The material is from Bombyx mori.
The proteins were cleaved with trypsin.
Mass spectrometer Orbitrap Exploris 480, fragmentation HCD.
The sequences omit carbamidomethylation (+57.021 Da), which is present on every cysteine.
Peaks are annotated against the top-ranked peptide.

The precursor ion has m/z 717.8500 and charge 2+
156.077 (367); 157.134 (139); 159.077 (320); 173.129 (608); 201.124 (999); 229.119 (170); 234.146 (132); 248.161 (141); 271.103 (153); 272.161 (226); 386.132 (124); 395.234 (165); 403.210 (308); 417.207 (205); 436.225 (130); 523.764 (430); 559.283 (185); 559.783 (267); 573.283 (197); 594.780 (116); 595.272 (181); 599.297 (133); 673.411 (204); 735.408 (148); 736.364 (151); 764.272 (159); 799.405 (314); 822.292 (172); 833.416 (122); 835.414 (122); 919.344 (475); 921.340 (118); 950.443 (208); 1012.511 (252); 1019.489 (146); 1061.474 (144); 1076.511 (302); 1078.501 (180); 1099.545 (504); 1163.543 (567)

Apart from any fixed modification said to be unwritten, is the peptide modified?
Yes, modified as follows: oxidation on M10.

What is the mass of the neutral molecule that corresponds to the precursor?
1433.685 Da = 2 × (m/z − 1.00728).

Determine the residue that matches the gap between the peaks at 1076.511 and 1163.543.
The gap is 87.032, which matches serine (S), residue mass 87.032.

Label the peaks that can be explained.
mz,ion
248.161,y2
395.234,y3
799.405,y7
1019.489,y9
1076.511,y10
1163.543,y11
159.077,b2
272.161,b3
735.408,y7-CH4SO
1012.511,y10-CH4SO
1099.545,y11-CH4SO

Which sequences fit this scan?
{"SAISGGYGTM[Oxidation]VFTK": "99%"}

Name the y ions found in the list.
y2, y3, y7, y9, y10 and y11.

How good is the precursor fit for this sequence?
Computed m/z 717.8503, giving -0.4 ppm error.